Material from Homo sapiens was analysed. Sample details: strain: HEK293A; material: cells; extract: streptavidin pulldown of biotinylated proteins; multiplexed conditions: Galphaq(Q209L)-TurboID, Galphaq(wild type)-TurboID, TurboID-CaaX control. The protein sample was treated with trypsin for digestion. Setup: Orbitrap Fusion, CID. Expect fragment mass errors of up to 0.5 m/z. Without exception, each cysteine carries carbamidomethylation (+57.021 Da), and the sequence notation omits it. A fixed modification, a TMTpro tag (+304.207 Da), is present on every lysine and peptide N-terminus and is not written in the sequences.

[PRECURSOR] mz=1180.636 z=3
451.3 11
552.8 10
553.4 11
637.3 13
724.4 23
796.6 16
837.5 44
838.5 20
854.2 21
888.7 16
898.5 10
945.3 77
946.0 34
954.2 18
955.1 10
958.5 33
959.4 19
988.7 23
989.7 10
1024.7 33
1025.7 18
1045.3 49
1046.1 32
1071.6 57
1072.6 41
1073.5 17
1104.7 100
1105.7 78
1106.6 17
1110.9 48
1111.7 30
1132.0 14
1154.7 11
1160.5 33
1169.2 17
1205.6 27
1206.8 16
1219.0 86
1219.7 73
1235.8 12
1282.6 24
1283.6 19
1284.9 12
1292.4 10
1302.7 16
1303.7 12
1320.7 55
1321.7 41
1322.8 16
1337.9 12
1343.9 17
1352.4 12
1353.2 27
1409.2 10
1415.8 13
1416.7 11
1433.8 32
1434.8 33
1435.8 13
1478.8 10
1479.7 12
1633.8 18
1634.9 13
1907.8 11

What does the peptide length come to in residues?
The peptide has 27 residues.

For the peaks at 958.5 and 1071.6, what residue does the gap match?
gap=113.1; residue=leucine or isoleucine (L/I); residue mass=113.1

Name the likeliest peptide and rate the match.
1. FM(ox)CAQLPNPVLDSISIIDTPGILSGEK (confident)

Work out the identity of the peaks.
- y1, 451.3
- y3, 637.3
- y4, 724.4
- y5, 837.5
- y8, 1104.7
- y8²⁺, 552.8
- y9, 1205.6
- y10, 1320.7
- y11, 1433.8
- y13, 1633.8
- b5, 958.5
- b6, 1071.6
- b8, 1282.6
- b10, 1478.8
- b11²⁺, 796.6
- b14²⁺, 954.2
- b17²⁺, 1110.9
- b19²⁺, 1219.0
- b22²⁺, 1352.4
- b23²⁺, 1409.2
- y10-H2O, 1302.7
- y11-H2O, 1415.8
- b13-H2O²⁺, 888.7
- b14-H2O²⁺, 945.3
- b15-H2O²⁺, 988.7
- b16-H2O²⁺, 1045.3
- y5 isotope, 838.5
- b5 isotope, 959.4
- b6 isotope, 1072.6
- y8 isotope, 1105.7
- y9 isotope, 1206.8
- b8 isotope, 1283.6
- y10 isotope, 1321.7
- y11-H2O isotope, 1416.7
- y11 isotope, 1434.8
- y13 isotope, 1634.9

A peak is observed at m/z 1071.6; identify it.
m/z 1071.6 is identified as b6, representing the first 6 residues (FMCAQL), charge 1+.

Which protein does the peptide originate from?
EH domain-containing protein 1 (EHD1, Q9H4M9), residues 136 to 162.